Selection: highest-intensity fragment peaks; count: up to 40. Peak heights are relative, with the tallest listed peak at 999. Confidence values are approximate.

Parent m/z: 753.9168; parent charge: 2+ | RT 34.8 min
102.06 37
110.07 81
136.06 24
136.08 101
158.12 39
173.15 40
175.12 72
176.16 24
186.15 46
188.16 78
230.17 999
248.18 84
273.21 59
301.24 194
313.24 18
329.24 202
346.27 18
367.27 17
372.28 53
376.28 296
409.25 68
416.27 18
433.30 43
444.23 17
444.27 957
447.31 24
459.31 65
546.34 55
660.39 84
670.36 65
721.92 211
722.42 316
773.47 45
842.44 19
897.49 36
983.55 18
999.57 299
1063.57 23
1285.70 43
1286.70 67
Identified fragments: [(102.06, "immonium E"), (230.17, "cleaved tag"), (301.24, "a1"), (329.24, "b1"), (376.28, "y1"), (416.27, "a2"), (444.27, "b2"), (459.31, "y2-CH4SO"), (546.34, "y3-CH4SO"), (660.39, "y4-CH4SO"), (670.36, "b4"), (721.92, "precursor-CH4SO++"), (722.42, "precursor-CH4SO++ M+1"), (773.47, "y5-CH4SO"), (897.49, "b6"), (999.57, "y7-CH4SO"), (1063.57, "y7")]
Possible peptides:
  [+229.1629]-VDPELNSM[+15.9949]K[+229.1629]	99%
Modified residues: a TMT 6/10/11-plex tag on the N-terminus, oxidation on M8 and a TMT 6/10/11-plex tag on K9
Monoisotopic mass: 1505.8165 Da
Precursor mass error: +1.7 ppm
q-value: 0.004
Measured neutral mass: 1505.819 Da
Stretches of unproven order: P3-E4, L5-N6, S7-M8

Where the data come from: The analysed material came from Mus musculus. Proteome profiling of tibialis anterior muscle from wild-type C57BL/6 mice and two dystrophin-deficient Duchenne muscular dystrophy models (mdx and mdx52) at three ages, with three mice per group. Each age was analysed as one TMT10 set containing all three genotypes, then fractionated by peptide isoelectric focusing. Proteins were subjected to digestion with trypsin. Instrument used: Q Exactive. Fragmentation used: HCD.